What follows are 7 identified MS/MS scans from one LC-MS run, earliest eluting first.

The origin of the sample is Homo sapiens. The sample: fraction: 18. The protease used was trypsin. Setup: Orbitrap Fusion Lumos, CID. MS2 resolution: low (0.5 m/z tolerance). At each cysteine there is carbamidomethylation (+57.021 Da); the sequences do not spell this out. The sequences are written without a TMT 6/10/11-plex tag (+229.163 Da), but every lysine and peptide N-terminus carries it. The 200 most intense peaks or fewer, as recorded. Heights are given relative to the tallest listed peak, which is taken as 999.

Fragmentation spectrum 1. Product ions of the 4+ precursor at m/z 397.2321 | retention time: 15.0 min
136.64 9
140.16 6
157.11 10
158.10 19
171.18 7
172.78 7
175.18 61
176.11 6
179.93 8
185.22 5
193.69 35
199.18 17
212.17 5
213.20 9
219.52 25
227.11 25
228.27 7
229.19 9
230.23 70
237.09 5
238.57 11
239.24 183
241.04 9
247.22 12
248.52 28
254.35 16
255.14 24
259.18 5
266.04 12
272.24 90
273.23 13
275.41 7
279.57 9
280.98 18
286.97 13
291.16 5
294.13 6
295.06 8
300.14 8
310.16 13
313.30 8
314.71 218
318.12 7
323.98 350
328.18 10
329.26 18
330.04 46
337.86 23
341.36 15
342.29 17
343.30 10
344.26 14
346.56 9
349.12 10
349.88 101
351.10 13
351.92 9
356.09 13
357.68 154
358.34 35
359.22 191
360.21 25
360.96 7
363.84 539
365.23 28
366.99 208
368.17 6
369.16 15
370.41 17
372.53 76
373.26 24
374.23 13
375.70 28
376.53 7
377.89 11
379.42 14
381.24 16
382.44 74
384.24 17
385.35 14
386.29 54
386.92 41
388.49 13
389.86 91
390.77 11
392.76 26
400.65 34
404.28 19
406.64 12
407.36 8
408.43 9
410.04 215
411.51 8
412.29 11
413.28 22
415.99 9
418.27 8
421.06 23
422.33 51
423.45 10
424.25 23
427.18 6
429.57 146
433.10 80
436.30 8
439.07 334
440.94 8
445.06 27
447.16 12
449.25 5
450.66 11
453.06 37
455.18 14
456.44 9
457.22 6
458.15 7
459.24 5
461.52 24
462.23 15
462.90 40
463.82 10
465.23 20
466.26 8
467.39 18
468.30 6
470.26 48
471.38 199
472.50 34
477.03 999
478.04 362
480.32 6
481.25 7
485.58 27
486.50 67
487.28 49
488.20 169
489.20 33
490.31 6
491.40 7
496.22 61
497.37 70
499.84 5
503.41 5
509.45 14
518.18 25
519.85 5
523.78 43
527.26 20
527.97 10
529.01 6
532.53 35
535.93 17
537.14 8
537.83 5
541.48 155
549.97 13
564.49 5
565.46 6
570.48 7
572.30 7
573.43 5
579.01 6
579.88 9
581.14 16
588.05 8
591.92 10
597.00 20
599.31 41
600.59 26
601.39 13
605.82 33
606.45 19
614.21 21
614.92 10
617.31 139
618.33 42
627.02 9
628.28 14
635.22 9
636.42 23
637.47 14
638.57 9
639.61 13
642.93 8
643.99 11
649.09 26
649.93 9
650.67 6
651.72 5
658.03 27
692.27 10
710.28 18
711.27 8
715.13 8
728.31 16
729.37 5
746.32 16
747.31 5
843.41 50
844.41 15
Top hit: RKPEEESPR 0.99
Calculated mass: 1584.8989 Da
Matched intensity: 28%
Organism: Homo sapiens
Order taken from the database: P3-E4
Peak labels: y1 (175.18), y2 (272.24), b4³⁺ (323.98), a1 (358.34), y3 (359.22), y3 iso1 (360.21), b5³⁺ (366.99), b1 (386.29), b6³⁺ (410.04), y7²⁺ (422.33), b7³⁺ (439.07), b8³⁺ or y4-NH3 (471.38), y4 (488.20), y4 iso1 (489.20), y5 (617.31), y5 iso1 (618.33), y7 (843.41), y7 iso1 (844.41)

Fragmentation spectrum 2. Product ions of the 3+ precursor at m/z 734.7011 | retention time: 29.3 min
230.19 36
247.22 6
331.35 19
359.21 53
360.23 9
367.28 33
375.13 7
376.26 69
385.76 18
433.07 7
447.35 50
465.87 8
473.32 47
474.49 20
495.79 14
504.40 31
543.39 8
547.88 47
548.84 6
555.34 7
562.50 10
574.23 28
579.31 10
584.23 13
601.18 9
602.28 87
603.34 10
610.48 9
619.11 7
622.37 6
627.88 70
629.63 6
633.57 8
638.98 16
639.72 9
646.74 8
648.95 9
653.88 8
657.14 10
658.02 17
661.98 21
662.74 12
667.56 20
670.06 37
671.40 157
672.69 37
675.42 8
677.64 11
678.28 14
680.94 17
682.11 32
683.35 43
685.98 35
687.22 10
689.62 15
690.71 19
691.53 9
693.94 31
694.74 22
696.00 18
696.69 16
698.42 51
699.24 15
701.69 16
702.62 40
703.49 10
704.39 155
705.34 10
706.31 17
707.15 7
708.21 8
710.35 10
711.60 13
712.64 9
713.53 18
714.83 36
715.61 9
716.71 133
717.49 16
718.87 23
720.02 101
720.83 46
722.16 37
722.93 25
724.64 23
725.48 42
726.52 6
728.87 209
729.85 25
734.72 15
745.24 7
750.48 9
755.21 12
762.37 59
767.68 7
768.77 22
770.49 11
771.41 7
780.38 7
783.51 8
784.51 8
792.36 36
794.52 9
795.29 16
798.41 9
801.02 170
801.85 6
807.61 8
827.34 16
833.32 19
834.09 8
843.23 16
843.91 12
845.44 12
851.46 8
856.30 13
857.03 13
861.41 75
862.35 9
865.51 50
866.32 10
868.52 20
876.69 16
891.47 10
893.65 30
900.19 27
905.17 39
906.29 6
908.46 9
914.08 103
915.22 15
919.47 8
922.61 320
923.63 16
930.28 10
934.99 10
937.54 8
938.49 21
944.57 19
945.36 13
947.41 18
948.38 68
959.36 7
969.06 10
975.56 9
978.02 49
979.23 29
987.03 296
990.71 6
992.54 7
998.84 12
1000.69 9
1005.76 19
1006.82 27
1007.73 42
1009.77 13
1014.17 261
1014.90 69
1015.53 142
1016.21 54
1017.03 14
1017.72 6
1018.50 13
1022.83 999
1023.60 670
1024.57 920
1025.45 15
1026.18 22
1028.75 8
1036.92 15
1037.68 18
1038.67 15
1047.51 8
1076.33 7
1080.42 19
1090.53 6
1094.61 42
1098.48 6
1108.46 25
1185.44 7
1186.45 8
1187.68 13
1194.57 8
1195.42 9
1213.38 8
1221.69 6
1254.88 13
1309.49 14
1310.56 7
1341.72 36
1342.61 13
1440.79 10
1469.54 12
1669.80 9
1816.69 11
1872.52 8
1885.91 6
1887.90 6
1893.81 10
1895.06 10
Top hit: ENECVSCSNCKK 0.99
Calculated mass: 2201.0847 Da
Matched intensity: 23%
Organism: Homo sapiens
Order taken from the database: none
Peak labels: y2²⁺ (367.28), y1 (376.26), y3²⁺ (447.35), b2 (473.32), b2 iso1 (474.49), y4²⁺ (504.40), y5²⁺ (547.88), a3 (574.23), b3 (602.28), b3 iso1 (603.34), y6²⁺ (627.88), y7²⁺ (671.40), p-H2O³⁺ (728.87), b4 (762.37), y9²⁺ (801.02), b5 (861.41), b5 iso1 (862.35), y10²⁺ (865.51), y3 (893.65), b11²⁺ (914.08), y11²⁺ (922.61), b6 (948.38), y4 (1007.73), y5 (1094.61), b7 (1108.46), y7 (1341.72), y7 iso1 (1342.61)

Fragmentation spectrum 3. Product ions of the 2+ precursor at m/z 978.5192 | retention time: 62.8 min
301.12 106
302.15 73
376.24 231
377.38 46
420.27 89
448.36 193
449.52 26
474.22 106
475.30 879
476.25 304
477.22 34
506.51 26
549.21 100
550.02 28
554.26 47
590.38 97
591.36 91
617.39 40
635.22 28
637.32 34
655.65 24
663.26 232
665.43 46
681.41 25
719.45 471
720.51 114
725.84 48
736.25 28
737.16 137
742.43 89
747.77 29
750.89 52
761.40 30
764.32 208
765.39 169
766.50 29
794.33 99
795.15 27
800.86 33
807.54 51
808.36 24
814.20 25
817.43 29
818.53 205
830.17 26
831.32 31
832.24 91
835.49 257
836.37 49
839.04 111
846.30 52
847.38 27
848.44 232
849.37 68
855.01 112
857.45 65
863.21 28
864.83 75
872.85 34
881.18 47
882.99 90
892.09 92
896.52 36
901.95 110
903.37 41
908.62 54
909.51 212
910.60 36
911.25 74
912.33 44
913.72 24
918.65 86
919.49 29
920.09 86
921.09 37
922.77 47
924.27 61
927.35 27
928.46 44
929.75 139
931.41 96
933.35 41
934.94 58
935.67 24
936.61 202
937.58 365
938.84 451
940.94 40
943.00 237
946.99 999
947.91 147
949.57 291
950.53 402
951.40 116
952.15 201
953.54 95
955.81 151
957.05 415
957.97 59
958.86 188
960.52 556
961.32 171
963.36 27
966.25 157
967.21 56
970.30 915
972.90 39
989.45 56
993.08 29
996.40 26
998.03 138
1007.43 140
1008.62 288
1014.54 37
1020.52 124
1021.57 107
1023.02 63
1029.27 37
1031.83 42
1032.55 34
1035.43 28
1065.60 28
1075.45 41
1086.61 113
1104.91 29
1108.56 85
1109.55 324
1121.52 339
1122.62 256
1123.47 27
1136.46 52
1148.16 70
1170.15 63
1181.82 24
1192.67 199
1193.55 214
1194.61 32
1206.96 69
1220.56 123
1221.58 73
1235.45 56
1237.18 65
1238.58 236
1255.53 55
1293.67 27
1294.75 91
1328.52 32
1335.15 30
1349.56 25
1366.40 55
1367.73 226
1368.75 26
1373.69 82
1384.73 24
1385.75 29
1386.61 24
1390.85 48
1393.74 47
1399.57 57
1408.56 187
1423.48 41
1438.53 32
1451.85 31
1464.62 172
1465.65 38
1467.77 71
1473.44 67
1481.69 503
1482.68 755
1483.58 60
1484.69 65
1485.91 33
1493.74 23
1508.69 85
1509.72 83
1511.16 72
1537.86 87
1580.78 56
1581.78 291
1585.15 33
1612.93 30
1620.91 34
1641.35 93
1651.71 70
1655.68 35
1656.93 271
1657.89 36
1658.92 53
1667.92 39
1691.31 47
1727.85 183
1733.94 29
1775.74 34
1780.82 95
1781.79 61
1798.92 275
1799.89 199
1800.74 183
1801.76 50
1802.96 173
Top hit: AFTNTATATEEDVK 0.99
Calculated mass: 1955.0253 Da
Matched intensity: 29%
Organism: Homo sapiens
Order taken from the database: none
Peak labels: b1 (301.12), y1 (376.24), y1 iso1 (377.38), a2 (420.27), b2 (448.36), b2 iso1 (449.52), y2 (475.30), y2 iso1 (476.25), b3 (549.21), b3 iso1 (550.02), y3 (590.38), b4 (663.26), y4 (719.45), y4 iso1 (720.51), b5 (764.32), a6 (807.54), b6-H2O (817.43), b6 (835.49), b6 iso1 (836.37), y5 (848.44), y5 iso1 (849.37), b7 (936.61), y6 (949.57), b8-H2O (989.45), b8 (1007.43), y7 (1020.52), b9 (1108.56), y8 (1121.52), y8 iso1 (1122.62), y9 (1192.67), b10-NH3 (1220.56), b10-NH3 iso1 (1221.58), y10 (1293.67), b12-NH3 (1464.62), b12-NH3 iso1 (1465.65), b12 (1481.69), y12 (1508.69), y12 iso1 (1509.72), b13 (1580.78)

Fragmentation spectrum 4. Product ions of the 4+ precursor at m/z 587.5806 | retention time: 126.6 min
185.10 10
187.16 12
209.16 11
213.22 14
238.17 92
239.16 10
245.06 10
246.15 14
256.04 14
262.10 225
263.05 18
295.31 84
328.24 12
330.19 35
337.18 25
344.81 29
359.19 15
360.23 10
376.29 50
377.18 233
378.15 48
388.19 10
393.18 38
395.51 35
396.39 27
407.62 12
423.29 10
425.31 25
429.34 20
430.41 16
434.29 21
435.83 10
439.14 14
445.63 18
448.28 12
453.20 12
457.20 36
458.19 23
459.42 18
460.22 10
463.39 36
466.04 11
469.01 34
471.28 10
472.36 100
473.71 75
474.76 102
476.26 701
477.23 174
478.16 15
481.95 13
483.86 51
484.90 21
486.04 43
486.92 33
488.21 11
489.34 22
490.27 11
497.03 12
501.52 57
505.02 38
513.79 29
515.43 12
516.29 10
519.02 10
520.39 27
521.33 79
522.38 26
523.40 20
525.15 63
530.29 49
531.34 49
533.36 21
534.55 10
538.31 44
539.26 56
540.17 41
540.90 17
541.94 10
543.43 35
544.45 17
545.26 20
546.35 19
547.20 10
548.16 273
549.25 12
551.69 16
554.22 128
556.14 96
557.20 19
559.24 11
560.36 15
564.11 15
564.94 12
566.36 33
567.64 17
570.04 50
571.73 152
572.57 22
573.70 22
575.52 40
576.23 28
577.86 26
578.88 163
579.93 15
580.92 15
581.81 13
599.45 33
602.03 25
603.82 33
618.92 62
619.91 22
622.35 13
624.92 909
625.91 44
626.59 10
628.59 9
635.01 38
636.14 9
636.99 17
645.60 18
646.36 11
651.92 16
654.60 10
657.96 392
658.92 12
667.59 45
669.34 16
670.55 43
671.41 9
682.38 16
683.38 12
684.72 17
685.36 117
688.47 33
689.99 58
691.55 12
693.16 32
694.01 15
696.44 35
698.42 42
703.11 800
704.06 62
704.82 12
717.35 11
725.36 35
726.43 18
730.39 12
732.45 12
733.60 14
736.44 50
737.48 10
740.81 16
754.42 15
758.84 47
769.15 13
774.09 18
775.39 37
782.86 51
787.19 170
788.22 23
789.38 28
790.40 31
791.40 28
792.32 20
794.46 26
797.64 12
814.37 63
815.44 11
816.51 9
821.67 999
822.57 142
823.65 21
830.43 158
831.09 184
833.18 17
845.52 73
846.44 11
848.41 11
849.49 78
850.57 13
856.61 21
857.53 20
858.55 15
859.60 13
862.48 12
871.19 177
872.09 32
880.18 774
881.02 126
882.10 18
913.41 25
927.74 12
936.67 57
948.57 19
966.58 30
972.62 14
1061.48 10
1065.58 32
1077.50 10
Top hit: ADAPVALVVHMAPASVLVDSR 0.99
Calculated mass: 2346.2932 Da
Matched intensity: 40%
Organism: Homo sapiens
Order taken from the database: A1-V9, H10-A12, P13-A14, S20-R21
Peak labels: y2 (262.10), y5²⁺ (295.31), y3 (377.18), y3 iso1 (378.15), y9²⁺ (472.36), y4 (476.26), y4 iso1 (477.23), y6 (688.47), b12²⁺ (703.11), y7 (775.39), b14²⁺ (787.19), b15-H2O²⁺ (821.67), b15²⁺ (830.43), b16-H2O²⁺ (871.19), b16²⁺ (880.18), b9 (1065.58)

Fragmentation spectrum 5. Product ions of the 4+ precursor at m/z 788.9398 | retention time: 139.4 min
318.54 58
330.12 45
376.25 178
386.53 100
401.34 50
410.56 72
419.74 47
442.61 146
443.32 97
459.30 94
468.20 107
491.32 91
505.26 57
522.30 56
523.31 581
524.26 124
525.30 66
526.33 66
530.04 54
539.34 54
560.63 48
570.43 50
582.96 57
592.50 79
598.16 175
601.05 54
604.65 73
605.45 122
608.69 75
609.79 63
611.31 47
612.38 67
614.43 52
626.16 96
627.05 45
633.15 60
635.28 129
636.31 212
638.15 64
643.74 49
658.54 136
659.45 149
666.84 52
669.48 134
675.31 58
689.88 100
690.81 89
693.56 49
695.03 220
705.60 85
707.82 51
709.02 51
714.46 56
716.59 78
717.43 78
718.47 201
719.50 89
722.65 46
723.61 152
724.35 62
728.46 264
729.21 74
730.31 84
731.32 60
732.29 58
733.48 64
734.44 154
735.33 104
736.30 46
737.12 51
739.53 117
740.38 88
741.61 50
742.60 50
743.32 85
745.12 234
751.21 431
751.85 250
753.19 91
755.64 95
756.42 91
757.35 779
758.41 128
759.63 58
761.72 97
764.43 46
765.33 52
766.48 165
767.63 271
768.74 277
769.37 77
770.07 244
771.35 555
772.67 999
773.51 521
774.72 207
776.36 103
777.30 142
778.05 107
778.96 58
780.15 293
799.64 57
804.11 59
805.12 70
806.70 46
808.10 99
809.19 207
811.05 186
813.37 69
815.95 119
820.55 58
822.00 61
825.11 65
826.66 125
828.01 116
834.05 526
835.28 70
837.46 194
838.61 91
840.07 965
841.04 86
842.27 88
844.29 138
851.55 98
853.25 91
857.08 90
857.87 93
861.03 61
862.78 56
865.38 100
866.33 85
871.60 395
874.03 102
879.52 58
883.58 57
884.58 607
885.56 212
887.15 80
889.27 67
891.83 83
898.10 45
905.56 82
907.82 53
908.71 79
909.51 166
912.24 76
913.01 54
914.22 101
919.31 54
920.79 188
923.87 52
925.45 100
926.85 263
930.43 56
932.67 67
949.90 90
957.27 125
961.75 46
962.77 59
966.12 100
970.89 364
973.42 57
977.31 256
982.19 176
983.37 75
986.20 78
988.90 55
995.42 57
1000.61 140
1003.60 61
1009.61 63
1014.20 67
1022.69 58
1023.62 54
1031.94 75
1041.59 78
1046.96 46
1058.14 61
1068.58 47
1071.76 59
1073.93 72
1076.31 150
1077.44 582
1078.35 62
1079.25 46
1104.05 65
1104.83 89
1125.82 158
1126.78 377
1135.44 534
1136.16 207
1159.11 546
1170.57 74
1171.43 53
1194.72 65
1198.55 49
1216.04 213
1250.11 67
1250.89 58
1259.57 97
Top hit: SVLELIPELNEKEEAYNSLM[Oxidation]K 0.99
Calculated mass: 3151.7295 Da
Matched intensity: 23%
Organism: Homo sapiens
Order taken from the database: S1-E4, P7-N10, K12-E13, E14-A15
Peak labels: y1 (376.25), y2 (523.31), y2 iso1 (524.26), y3 (636.31), b4 (658.54), b10²⁺ (669.48), y4 (723.61), y15³⁺ (757.35), b5 (771.35), y5 (837.46), y5 iso1 (838.61), y10²⁺ (844.29), b6 (884.58), b6 iso1 (885.56), b13²⁺ (977.31), y6 (1000.61), b15²⁺ (1077.44), y15²⁺ (1135.44), b16²⁺ (1159.11)

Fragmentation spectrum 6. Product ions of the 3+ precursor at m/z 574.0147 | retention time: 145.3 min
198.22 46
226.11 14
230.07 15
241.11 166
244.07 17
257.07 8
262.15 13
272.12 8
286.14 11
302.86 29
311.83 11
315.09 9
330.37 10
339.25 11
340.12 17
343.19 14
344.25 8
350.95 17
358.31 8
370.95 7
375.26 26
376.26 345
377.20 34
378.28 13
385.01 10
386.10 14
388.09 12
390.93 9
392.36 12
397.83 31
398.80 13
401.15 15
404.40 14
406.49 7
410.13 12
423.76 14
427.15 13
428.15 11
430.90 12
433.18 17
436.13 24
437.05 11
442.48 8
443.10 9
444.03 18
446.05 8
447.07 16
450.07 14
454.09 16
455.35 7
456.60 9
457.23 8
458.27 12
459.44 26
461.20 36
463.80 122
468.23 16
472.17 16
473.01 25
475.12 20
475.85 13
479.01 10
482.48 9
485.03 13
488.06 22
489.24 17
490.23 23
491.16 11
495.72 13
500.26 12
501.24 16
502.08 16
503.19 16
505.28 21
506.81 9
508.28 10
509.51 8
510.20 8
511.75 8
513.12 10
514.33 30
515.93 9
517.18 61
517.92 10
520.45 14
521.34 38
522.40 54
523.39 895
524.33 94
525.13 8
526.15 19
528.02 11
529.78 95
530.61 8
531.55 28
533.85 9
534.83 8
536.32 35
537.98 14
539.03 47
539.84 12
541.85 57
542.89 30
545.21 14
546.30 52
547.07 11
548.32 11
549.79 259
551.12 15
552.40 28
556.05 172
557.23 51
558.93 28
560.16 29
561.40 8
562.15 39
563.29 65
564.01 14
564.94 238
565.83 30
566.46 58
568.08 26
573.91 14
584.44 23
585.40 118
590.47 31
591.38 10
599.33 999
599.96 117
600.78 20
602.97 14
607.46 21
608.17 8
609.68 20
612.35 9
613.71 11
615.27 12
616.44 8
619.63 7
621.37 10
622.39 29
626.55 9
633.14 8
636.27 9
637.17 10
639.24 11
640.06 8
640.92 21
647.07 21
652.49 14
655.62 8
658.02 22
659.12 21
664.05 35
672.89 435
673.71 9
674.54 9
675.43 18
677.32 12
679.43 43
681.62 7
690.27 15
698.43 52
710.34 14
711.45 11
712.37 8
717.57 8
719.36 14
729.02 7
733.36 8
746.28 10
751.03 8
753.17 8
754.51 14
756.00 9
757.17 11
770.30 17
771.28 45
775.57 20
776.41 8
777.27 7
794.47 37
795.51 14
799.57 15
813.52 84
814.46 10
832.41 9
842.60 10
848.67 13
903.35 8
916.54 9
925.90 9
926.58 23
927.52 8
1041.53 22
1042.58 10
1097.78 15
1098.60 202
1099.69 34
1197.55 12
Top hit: LLEIDIDGVFK 0.99
Calculated mass: 1719.0224 Da
Matched intensity: 52%
Organism: Homo sapiens
Order taken from the database: L1-E3
Peak labels: y1 (376.26), y1 iso1 (377.20), y5²⁺ (397.83), b6²⁺ (463.80), b7²⁺ (521.34), y2 (523.39), y2 iso1 (524.33), b8²⁺ (549.79), b3 (585.40), b9²⁺ (599.33), y3 (622.39), b10²⁺ (672.89), y4 (679.43), b4 (698.43), y5 (794.47), y5 iso1 (795.51), b5 (813.52), b5 iso1 (814.46), b6 (926.58), b6 iso1 (927.52), b7 (1041.53), b7 iso1 (1042.58), b8 (1098.60), b8 iso1 (1099.69)

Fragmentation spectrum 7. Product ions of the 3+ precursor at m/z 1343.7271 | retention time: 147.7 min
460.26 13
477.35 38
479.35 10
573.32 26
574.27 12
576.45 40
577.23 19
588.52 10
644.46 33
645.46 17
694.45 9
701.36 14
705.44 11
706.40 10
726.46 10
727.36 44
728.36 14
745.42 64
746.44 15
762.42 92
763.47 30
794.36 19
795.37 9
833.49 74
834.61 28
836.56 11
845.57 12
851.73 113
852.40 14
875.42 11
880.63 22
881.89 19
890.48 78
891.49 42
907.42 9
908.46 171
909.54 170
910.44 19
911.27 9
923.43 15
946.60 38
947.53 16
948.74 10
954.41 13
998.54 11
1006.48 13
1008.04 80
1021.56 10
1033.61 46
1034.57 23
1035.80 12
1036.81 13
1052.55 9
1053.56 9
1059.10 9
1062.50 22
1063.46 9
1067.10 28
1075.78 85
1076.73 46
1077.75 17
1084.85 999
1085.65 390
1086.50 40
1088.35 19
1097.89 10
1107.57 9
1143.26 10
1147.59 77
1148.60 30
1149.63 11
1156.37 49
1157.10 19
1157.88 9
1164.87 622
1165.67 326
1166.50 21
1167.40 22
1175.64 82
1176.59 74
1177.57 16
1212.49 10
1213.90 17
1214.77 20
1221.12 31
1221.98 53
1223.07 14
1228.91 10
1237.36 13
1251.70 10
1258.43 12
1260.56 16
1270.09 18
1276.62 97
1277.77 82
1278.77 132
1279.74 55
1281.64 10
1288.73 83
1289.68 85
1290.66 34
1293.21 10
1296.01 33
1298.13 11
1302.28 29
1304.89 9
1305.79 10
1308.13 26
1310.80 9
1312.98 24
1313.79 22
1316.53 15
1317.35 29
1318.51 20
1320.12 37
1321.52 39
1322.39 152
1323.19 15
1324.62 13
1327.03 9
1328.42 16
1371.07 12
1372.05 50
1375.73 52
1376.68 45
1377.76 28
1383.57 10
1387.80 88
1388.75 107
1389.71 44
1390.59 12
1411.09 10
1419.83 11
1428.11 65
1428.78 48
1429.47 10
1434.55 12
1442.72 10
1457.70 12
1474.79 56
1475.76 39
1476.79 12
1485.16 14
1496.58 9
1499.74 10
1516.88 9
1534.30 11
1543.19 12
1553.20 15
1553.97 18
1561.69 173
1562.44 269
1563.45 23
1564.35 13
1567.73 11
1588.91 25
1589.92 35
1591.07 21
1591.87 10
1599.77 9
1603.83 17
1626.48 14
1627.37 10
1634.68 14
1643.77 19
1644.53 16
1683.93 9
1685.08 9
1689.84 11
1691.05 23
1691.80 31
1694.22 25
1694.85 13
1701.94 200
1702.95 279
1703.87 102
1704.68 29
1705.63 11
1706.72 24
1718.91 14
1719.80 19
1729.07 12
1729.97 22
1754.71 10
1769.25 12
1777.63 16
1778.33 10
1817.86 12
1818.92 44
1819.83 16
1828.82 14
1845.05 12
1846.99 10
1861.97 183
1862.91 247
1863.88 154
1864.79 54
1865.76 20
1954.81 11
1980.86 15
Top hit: TELATYPGIIVSNICPGPVQSNIVENSLAGEVTK 0.99
Calculated mass: 4028.1546 Da
Matched intensity: 48%
Organism: Homo sapiens
Order taken from the database: T1-L3, T5-Y6, P7-G8, P16-G17, P18-I23, G30-E31, T33-K34
Peak labels: y2 (477.35), b3 (573.32), b3 iso1 (574.27), y3 (576.45), b4 (644.46), b4 iso1 (645.46), b5-H2O (727.36), b5-H2O iso1 (728.36), y5 (762.42), y5 iso1 (763.47), y6 (833.49), y6 iso1 (834.61), b14²⁺ (851.73), b6-H2O (890.48), b6-H2O iso1 (891.49), b6 (908.46), y7 (946.60), y7 iso1 (947.53), y17²⁺ (1008.04), y8 (1033.61), b8 (1062.50), b8 iso1 (1063.46), y19-H2O²⁺ (1075.78), y19²⁺ (1084.85), y9 (1147.59), y9 iso1 (1148.60), y20²⁺ (1164.87), b9 (1175.64), b9 iso1 (1176.59), y21²⁺ (1221.12), y10 (1276.62), y10 iso1 (1277.77), b10 (1288.73), y11 (1375.73), y11 iso1 (1376.68), b11 (1387.80), b12 (1474.79), b12 iso1 (1475.76), y28²⁺ (1561.69), b13 (1588.91), b28-H2O²⁺ (1589.92), b14 (1701.94), b15 (1861.97), b15 iso1 (1862.91)